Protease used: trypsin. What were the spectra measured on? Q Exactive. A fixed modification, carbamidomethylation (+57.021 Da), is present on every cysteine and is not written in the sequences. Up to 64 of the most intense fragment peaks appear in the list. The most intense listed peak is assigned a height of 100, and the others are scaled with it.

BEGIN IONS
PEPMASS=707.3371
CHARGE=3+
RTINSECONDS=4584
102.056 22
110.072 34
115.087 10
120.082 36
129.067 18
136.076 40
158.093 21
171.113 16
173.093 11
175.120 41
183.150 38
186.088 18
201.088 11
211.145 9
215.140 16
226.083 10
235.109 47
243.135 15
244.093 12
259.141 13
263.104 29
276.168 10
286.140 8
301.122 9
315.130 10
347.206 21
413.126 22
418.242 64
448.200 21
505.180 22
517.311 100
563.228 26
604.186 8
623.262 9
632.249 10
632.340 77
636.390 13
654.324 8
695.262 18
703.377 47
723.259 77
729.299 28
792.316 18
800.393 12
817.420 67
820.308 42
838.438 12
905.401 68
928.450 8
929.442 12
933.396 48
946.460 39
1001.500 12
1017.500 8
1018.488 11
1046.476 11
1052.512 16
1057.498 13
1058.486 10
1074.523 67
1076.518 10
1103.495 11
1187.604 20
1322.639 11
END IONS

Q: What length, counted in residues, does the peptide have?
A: Length: 19 residues.

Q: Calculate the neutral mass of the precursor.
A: The m/z less the proton mass (1.00728), all multiplied by 3, is 2118.989 Da.

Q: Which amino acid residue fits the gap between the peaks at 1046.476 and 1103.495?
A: gap=57.019; residue=glycine (G); residue mass=57.021

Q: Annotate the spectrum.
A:
175.120,y(1)
276.168,y(2)
347.206,y(3)
418.242,y(4)
517.311,y(5)
632.340,y(6)
703.377,y(7)
817.420,y(8)
946.460,y(9)
1017.500,y(10)
1074.523,y(11)
1187.604,y(12)
448.200,b(3)
563.228,b(4)
723.259,b(5)
820.308,b(6)
933.396,b(7)
1046.476,b(8)
1103.495,b(9)
158.093,y(1)-NH3
259.141,y(2)-NH3
800.393,y(8)-NH3
928.450,y(9)-H2O
929.442,y(9)-NH3
1057.498,y(11)-NH3
695.262,a(5)
792.316,a(6)
905.401,a(7)
1018.488,a(8)
129.067,internal-GA
171.113,internal-LG
173.093,internal-AT
183.150,internal-PI-CO
186.088,internal-NA
201.088,internal-AE
211.145,internal-PI
226.083,internal-EN-H2O
244.093,internal-EN
286.140,internal-ADV
315.130,internal-AEN
413.126,internal-HDC
102.056,imm E
110.072,imm H
120.082,imm F
136.076,imm Y

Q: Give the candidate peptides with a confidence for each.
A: FYHDCPILGAENADVAATR (0.99)

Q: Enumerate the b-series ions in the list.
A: b3, b4, b5, b6, b7, b8 and b9.

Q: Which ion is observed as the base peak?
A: The signal at m/z 517.311 is annotated y(5): the last 5 residues (VAATR), charge 1+.